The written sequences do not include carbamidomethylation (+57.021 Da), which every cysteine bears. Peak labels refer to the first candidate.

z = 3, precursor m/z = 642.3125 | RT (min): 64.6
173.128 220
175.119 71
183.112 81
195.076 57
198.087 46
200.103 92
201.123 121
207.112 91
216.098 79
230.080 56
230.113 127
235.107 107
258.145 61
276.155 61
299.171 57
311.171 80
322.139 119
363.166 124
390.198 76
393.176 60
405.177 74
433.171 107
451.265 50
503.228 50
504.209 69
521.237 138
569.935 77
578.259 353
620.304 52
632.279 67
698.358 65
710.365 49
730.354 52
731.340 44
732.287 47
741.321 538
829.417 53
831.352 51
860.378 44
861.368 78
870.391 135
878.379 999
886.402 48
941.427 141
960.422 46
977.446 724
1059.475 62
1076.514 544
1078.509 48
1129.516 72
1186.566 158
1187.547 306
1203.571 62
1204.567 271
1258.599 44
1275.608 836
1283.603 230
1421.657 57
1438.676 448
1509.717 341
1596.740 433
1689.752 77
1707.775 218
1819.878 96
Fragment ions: 173.128 = a2, 183.112 = b2-H2O, 198.087 = internal QS-H2O, 200.103 = internal AQ, 201.123 = b2, 207.112 = internal AY-CO, 216.098 = internal QS, 230.113 = internal TQ, 235.107 = internal AY, 258.145 = y2-H2O, 276.155 = y2, 299.171 = internal AQV, 311.171 = b3-H2O, 322.139 = internal SAY, 363.166 = internal YAQ, 390.198 = y3, 393.176 = internal SAYA, 741.321 = y6, 860.378 = y7-H2O, 878.379 = y7, 960.422 = y8-NH3, 977.446 = y8, 1076.514 = y9, 1186.566 = y10-H2O, 1187.547 = y10-NH3, 1204.567 = y10, 1275.608 = y11, 1421.657 = y12-NH3, 1438.676 = y12, 1509.717 = y13, 1596.740 = y14, 1707.775 = y15-NH3
Sequences that fit:
* VTQSAYAQVVHFGM[+15.9949]NEK [0.75]
* VTQSAYAQVVH[+15.9949]FGMNEK [0.25]
Protein: AAA+ ATPase domain-containing protein (g.14265, A0A1B6FTN4); Observed mass: 1923.916 Da

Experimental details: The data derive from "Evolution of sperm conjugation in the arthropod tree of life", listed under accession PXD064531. Conditions of this sample: organism: Lepyronia quadrangularis; material: spermatostyles (pooled from several males); extract: SDS-PAGE gel slice, in-gel tryptic digest; fraction: gel slice 2. Enzyme: trypsin. Mass spectrometer: Orbitrap Fusion Lumos.